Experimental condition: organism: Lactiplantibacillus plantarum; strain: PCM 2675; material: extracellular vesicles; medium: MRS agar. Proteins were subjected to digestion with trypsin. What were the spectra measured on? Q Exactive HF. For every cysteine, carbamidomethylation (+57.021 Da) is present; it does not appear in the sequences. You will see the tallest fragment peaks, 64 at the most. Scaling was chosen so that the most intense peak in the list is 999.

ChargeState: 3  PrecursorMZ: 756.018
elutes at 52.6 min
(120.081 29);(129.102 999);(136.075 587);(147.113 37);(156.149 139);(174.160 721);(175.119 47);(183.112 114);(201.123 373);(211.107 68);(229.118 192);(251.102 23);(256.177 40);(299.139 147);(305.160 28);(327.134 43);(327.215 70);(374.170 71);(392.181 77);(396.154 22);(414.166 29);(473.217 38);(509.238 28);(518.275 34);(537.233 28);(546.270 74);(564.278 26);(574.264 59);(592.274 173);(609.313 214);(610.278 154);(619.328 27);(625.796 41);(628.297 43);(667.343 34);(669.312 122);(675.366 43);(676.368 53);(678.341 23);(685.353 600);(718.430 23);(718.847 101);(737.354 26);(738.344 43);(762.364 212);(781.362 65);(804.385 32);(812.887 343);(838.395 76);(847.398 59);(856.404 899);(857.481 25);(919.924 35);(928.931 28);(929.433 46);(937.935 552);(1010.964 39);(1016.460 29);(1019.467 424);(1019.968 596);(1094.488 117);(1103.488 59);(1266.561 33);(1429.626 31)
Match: EVYYSTSVSRPSEGDTWFR (99%)
PTMs: none
Explained intensity: 59%
Cleavages seen: 12 of 18
Precursor neutral mass: 2265.032 Da
Cleavage: one end was not made by the enzyme
Order taken from the database: E1-V2, P11-E13, G14-D15, T16-F18
Peak identities:
175.119	y1
609.313	y4
305.160	y4^2+
781.362	y6
1094.488	y9
625.796	y10^2+
669.312	y11^2+
718.847	y12^2+
762.364	y13^2+
812.887	y14^2+
856.404	y15^2+
937.935	y16^2+
1019.467	y17^2+
229.118	b2
392.181	b3
1016.460	b9
847.398	y15-H2O^2+
928.931	y16-H2O^2+
211.107	b2-H2O
374.170	b3-H2O
537.233	b4-H2O
201.123	a2
251.102	internal YS
299.139	internal YY-CO
327.134	internal YY
396.154	internal YYS-H2O
414.166	internal YYS
120.081	imm(F)
136.075	imm(Y)
929.433	y16-H2O^2+ 13C
1019.968	y17^2+ 13C